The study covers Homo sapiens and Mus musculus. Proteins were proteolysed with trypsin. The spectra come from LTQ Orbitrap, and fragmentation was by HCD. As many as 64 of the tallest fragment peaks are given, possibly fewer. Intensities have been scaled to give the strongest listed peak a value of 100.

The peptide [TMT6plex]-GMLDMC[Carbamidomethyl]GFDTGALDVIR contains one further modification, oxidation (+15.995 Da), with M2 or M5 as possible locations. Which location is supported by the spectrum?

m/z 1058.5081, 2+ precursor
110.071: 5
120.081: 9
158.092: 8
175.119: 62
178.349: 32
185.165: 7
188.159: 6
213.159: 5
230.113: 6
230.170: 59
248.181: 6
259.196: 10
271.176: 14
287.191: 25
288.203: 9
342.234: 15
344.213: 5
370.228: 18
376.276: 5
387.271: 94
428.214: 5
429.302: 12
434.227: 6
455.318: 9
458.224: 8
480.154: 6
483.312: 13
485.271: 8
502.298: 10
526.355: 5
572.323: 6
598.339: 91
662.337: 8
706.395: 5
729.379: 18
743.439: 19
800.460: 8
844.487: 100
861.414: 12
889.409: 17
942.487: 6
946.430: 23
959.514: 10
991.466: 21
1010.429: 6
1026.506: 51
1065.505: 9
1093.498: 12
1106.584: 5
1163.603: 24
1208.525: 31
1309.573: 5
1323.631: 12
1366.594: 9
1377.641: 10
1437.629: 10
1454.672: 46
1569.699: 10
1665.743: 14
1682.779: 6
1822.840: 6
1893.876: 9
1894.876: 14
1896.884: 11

Checked against b4 at 662.337, y13 at 1454.672 and y14 at 1569.699: M2 fits, no fit for M5. The modification is assigned to M2: [TMT6plex]-GM[Oxidation]LDMC[Carbamidomethyl]GFDTGALDVIR.

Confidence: very high, 99%
Assigned peaks: immonium F = 120.081, y1-NH3 = 158.092, y1 = 175.119, internal VI-CO = 185.165, internal VI = 213.159, internal TGA = 230.113, whole tag = 230.170, a1 = 259.196, y2-NH3 = 271.176, b1 = 287.191, y2 = 288.203, b2-CH4SO = 370.228, y3 = 387.271, b2 = 434.227, internal C[Carbamidomethyl]GFD = 480.154, b3-CH4SO = 483.312, y4-NH3 = 485.271, y4 = 502.298, b4-CH4SO = 598.339, b4 = 662.337, b5-CH4SO = 729.379, y7 = 743.439, y8 = 844.487, b6-CH4SO = 889.409, y9-NH3 = 942.487, b7-CH4SO = 946.430, y9 = 959.514, b7 = 1010.429, p-CH4SO++ = 1026.506, b8-CH4SO = 1093.498, y10 = 1106.584, y11 = 1163.603, b9-CH4SO = 1208.525, b10-CH4SO = 1309.573, y12 = 1323.631, b11-CH4SO = 1366.594, b12-CH4SO = 1437.629, y13 = 1454.672, y14 = 1569.699, b14-CH4SO = 1665.743, y15 = 1682.779